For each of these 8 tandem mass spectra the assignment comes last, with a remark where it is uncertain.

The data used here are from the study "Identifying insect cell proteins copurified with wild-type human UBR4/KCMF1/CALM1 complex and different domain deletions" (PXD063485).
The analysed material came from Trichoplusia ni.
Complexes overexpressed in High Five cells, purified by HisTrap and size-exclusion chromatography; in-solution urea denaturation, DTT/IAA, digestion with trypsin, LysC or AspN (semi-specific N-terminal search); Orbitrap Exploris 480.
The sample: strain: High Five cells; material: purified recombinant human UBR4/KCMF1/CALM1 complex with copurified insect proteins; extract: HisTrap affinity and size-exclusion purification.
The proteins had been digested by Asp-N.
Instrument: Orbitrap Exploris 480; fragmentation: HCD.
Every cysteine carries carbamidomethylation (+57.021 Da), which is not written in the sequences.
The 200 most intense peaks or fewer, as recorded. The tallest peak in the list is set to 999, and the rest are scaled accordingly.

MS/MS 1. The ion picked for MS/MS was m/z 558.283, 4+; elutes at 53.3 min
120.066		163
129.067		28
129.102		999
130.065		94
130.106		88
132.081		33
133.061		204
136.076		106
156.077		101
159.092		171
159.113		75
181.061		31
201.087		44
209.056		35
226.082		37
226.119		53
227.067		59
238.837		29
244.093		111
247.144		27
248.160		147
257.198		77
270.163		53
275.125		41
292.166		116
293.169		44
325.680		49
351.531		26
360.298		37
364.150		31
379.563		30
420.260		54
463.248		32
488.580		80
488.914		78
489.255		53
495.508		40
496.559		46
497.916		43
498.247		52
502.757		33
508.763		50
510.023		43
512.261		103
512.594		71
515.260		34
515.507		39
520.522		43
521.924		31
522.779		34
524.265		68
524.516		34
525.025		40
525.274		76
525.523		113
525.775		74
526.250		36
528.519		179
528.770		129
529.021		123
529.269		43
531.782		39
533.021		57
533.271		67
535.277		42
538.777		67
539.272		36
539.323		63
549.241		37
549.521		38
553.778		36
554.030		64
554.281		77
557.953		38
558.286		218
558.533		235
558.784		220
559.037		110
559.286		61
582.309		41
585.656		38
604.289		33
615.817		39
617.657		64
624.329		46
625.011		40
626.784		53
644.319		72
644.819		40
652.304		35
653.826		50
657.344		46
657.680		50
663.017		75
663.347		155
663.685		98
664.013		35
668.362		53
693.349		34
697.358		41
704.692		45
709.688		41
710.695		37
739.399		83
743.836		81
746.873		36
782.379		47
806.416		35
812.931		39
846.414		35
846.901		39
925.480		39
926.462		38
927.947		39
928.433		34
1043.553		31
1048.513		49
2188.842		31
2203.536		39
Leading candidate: DQDKERYIKEWAEYKKT
P(correct): 0.99
Modifications: none; Calculated monoisotopic mass: 2229.1066 Da; Share of listed intensity explained: 35%; Bonds covered: 9 of 16; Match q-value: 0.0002; Neutral mass: 2229.103 Da
Labelled peaks:
120.066	y1
136.076	imm(Y)
159.092	imm(W)
226.082	b2-H2O
227.067	b2-NH3
244.093	b2
248.160	y2
270.163	y4^2
325.680	y5-H2O^2
364.150	int(AEY)
420.260	int(YKK)
463.248	y7^2
497.916	b11^3
498.247	b11^3+i
515.260	int(KEWA)
539.323	y4
553.778	precursor-H2O^4
554.030	precursor-NH3^4
554.281	precursor-NH3^4+i
558.286	precursor^4
558.533	precursor^4+i
558.784	precursor^4+2i
559.037	precursor^4+3i
644.319	b10-H2O^2
644.819	b10-H2O^2+i
663.017	y15^3
663.347	y15^3+i
663.685	y15^3+2i
664.013	y15^3+3i
668.362	y5
739.399	y6
846.414	b13^2
925.480	y7
927.947	b14^2
1048.513	b8

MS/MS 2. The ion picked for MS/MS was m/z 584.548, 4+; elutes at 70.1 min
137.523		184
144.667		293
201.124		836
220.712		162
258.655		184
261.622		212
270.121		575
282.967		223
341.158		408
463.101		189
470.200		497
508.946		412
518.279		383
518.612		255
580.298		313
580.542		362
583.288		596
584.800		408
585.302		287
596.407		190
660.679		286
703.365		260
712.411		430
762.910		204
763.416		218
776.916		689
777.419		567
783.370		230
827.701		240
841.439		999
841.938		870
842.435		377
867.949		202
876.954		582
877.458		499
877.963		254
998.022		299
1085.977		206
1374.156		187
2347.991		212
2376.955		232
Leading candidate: DLQRAKQEVREAQEALEAHN
P(correct): 0.90
Modifications: none; Calculated monoisotopic mass: 2334.1676 Da; Share of listed intensity explained: 62%; Bonds covered: 7 of 19; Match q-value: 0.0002; Neutral mass: 2334.163 Da
Labelled peaks:
201.124	a2
270.121	y2
341.158	y3
470.200	y4
518.279	b13^3
518.612	b13^3+i
580.298	precursor-NH3^4
712.411	b6
776.916	b13^2
777.419	b13^2+i
783.370	y7
841.439	b14^2
841.938	b14^2+i
842.435	b14^2+2i
867.949	b15-H2O^2
876.954	b15^2
877.458	b15^2+i
877.963	b15^2+2i
998.022	b17^2

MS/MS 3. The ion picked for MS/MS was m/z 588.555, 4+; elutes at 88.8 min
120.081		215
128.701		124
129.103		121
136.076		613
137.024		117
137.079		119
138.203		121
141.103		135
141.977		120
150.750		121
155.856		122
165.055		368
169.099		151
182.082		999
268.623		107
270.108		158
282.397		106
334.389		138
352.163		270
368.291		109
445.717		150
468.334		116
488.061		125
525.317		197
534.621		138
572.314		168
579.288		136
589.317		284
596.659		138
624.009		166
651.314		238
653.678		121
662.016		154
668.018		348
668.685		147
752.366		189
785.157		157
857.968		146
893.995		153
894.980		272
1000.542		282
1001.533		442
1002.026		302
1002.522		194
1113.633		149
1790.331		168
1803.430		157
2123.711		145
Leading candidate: DVHALDTHLSTARALLATDPAY
P(correct): 0.90
Modifications: none; Calculated monoisotopic mass: 2350.1917 Da; Share of listed intensity explained: 49%; Bonds covered: 7 of 21; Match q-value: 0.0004; Neutral mass: 2350.191 Da
Labelled peaks:
136.076	imm(Y)
137.079	imm(Y)+i
141.103	int(PA-CO)
169.099	int(PA)
182.082	y1
352.163	b3
534.621	b15^3
572.314	b16^3
651.314	b6
668.018	b19^3
752.366	b7
857.968	b16^2
1000.542	y19^2
1001.533	b19^2
1002.026	b19^2+i
1002.522	b19^2+2i

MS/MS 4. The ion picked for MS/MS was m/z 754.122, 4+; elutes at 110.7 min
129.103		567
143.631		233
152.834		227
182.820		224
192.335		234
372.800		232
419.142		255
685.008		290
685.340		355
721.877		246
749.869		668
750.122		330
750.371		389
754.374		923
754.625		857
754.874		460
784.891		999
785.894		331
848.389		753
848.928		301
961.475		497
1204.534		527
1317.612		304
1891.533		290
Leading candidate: DTQLRQMSEDLKEVIEHLNETNRSQ
P(correct): 0.60
Neutral mass: 3012.459 Da
Labelled peaks:
685.008	b17^3
685.340	b17^3+i
749.869	precursor-NH3^4
750.122	precursor-NH3^4+i
750.371	precursor-NH3^4+2i
784.891	y13^2
848.389	y7
848.928	y14^2
961.475	y8
1204.534	b10
1317.612	b11

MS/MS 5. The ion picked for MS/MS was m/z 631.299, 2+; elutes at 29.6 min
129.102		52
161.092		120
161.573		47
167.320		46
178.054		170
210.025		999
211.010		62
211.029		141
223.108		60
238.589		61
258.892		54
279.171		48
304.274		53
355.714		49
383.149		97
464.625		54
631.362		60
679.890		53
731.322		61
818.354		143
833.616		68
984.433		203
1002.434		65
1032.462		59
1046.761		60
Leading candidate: DEAKESASPSVAA
P(correct): 0.90
Modifications: none; Calculated monoisotopic mass: 1260.5834 Da; Share of listed intensity explained: 21%; Bonds covered: 4 of 12; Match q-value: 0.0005; Neutral mass: 1260.583 Da
Labelled peaks:
161.092	y2
731.322	b7
818.354	b8
984.433	b10-H2O
1002.434	b10

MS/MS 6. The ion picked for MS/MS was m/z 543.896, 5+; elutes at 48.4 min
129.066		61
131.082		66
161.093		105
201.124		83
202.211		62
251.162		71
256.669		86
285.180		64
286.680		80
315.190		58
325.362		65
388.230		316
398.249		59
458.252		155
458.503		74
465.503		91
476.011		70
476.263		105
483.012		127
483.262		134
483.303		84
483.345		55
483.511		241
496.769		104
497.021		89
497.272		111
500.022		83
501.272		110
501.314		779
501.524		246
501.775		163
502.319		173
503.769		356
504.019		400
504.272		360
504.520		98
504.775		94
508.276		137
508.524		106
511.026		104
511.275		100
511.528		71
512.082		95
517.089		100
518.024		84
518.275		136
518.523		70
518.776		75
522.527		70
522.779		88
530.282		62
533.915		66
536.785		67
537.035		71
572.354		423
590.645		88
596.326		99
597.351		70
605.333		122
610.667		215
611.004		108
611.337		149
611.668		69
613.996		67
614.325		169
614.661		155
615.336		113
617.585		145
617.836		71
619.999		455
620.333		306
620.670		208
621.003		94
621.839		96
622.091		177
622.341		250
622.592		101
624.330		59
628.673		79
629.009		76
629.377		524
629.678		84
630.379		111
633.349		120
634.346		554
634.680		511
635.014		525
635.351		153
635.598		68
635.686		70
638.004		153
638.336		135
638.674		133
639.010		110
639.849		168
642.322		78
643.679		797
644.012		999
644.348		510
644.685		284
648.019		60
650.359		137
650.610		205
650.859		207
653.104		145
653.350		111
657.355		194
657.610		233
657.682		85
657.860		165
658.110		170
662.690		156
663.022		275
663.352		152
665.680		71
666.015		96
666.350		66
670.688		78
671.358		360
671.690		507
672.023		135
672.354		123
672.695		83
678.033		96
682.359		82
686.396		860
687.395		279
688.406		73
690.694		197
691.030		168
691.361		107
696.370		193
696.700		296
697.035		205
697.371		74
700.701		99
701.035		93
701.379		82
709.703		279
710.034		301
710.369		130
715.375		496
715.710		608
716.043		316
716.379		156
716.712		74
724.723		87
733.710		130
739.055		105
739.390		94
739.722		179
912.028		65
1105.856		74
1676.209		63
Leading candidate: DIQREYAQRRSRVAGAATGGALRAAA
P(correct): 0.90
Modifications: none; Calculated monoisotopic mass: 2714.4437 Da; Share of listed intensity explained: 40%; Bonds covered: 10 of 25; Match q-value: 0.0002; Neutral mass: 2714.444 Da
Labelled peaks:
161.093	y2
201.124	a2
251.162	y5^2
286.680	y6^2
315.190	y7^2
388.230	y4
398.249	int(IQR)
501.314	y5
502.319	y5+i
572.354	y6
596.326	b15^3
614.325	a5
619.999	b16^3
620.333	b16^3+i
620.670	b16^3+2i
621.003	b16^3+3i
629.377	y7
630.379	y7+i
642.322	b5
643.679	b17^3
644.012	b17^3+i
644.348	b17^3+2i
644.685	b17^3+3i
686.396	y8
687.395	y8+i
696.370	b19^3
696.700	b19^3+i
697.035	b19^3+2i
697.371	b19^3+3i
715.375	b20^3
715.710	b20^3+i
716.043	b20^3+2i
716.379	b20^3+3i
739.055	b21^3
739.390	b21^3+i
739.722	b21^3+2i

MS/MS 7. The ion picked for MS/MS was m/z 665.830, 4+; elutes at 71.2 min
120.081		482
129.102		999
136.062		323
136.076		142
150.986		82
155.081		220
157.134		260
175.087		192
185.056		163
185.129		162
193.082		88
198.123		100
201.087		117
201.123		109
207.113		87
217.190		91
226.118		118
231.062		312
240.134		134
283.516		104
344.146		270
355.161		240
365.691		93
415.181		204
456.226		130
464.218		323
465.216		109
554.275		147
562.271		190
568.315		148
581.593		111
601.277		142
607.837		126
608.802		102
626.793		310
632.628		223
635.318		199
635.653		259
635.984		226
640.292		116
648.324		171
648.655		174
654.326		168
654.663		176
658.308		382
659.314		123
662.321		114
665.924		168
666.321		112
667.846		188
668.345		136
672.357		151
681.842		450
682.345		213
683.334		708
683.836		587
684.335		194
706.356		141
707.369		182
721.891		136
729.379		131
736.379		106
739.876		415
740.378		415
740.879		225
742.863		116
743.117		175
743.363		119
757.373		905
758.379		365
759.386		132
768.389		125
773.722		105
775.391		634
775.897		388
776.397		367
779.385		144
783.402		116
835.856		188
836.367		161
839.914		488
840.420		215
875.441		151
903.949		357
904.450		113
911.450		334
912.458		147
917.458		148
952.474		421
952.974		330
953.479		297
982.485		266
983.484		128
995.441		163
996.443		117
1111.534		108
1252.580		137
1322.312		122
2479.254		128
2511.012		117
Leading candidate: DDLAKDVPGAEALLEKHQEHKGEM
P(correct): 0.99
Modifications: none; Calculated monoisotopic mass: 2659.2912 Da; Share of listed intensity explained: 62%; Bonds covered: 16 of 23; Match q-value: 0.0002; Neutral mass: 2659.291 Da
Labelled peaks:
155.081	int(PG)
157.134	int(LA-CO)
185.129	int(LA)
201.087	int(AE)
226.118	int(PGA)
231.062	b2
344.146	b3
355.161	int(PGAE)
415.181	b4
456.226	b9^2
464.218	y4
562.271	y9^2
601.277	y5
626.793	y10^2
635.318	y17^3
635.653	y17^3+i
635.984	y17^3+2i
640.292	b6-H2O
648.324	b13^2
658.308	b6
659.314	b6+i
683.334	y11^2
683.836	y11^2+i
684.335	y11^2+2i
729.379	a7
739.876	y12^2
740.378	y12^2+i
740.879	y12^2+2i
757.373	b7
758.379	b7+i
759.386	b7+2i
775.391	y13^2
775.897	y13^2+i
776.397	y13^2+2i
839.914	y14^2
840.420	y14^2+i
875.441	y15^2
903.949	y16^2
904.450	y16^2+i
911.450	b9
912.458	b9+i
952.474	y17^2
952.974	y17^2+i
953.479	y17^2+2i
982.485	b10
983.484	b10+i
995.441	y8
996.443	y8+i
1111.534	b11
1252.580	y10

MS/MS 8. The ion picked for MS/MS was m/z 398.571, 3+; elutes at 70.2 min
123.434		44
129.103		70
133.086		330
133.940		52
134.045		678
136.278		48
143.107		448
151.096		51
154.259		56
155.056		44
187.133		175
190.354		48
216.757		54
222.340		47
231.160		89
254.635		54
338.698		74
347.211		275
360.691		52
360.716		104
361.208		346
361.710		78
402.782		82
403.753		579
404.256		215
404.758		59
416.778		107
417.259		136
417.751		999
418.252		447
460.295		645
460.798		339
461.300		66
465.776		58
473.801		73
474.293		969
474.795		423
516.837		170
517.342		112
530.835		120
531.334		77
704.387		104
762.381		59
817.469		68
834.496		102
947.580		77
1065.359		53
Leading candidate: DLHKAIRLEV
P(correct): 0.60
Neutral mass: 1192.691 Da
Labelled peaks:
417.751	b7^2
418.252	b7^2+i
465.776	b8-NH3^2
474.293	b8^2
474.795	b8^2+i
530.835	y9-H2O^2
531.334	y9-H2O^2+i
817.469	b7-NH3
834.496	b7
947.580	b8